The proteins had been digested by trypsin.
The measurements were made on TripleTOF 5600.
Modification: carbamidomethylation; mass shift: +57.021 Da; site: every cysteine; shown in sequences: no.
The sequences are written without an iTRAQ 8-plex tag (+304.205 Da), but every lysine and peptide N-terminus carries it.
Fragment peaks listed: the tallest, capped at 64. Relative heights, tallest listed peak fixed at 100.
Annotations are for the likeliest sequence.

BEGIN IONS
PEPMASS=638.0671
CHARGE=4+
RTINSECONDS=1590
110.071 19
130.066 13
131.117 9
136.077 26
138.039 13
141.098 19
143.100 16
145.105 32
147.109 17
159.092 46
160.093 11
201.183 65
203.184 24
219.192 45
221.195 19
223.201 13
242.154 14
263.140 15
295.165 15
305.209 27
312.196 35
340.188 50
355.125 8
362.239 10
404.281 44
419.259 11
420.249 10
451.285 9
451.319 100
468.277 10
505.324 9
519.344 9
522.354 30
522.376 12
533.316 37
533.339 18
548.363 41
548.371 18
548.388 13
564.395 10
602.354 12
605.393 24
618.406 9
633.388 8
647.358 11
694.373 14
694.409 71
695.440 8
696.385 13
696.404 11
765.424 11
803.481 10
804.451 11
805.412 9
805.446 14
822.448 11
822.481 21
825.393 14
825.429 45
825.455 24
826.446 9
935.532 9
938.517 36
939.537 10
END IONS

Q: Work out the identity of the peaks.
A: y(1) 451.319 | imm(W) 159.092 | b(4) 825.429 | b(1) 404.281 | b(5) 938.517 | imm(Y) 136.077 | y(3) 605.393 | y(2) 548.371 | b(3) 696.385 | y(4) 765.424 | a(2) 505.324

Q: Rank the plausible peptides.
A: VEYELWTNSNDECGPK (99%)

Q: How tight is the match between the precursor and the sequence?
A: Theoretical m/z 638.0664; mass error +1.1 ppm.

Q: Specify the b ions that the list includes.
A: b1, b3, b4 and b5.

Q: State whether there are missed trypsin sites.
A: It has none.

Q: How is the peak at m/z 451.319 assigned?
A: The peak at m/z 451.319 is y(1): the last residue (K), charge 1+.